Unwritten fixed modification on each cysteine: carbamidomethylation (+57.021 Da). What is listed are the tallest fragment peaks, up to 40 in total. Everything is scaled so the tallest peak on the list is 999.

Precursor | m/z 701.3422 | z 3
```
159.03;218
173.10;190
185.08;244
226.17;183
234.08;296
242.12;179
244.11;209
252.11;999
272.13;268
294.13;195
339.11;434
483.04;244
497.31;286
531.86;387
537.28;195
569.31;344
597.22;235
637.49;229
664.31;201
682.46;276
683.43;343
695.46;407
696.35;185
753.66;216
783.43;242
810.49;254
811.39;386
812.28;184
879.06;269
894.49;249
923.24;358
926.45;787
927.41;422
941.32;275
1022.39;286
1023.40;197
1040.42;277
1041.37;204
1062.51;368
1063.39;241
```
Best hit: GGSGSHNWGTVK(+8)DELTESPK(+8) [99%]
Mods: a heavy SILAC label on K12 and a heavy SILAC label on K20
Monoisotopic mass: 2101.0047 Da
Error: +0.0 ppm
Matched intensity: 73%
Bonds covered: 11 of 19
From protein: SERPINE1 mRNA-binding protein 1 (SERBP1, Q8NC51)
Neutral mass: 2101.005 Da
Labelled peaks: {"y2": 252.11, "y3": 339.11, "y5": 569.31, "y7": 811.39, "y8": 926.45, "y9": 1062.51, "y9++": 531.86, "y13++": 753.66, "y14++": 810.49, "y15++": 879.06, "b6": 483.04, "b6++": 242.12, "b7": 597.22, "b8": 783.43, "b10": 941.32, "b11": 1040.42, "y6-H2O": 664.31, "b11-H2O": 1022.39, "b13-H2O++": 637.49, "y6 or y19+++": 682.46, "parent-H2O+++": 695.46, "imm(W)": 159.03, "y7 13C": 812.28, "y8 13C": 927.41, "b11-H2O 13C": 1023.40, "b11 13C": 1041.37, "y9 13C": 1063.39}

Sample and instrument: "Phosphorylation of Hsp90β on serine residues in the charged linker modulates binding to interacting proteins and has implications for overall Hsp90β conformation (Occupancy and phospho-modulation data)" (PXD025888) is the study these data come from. Sample origin: Homo sapiens. The instrument was Orbitrap Fusion. Fragment masses are of low resolution, good to about 0.5 m/z.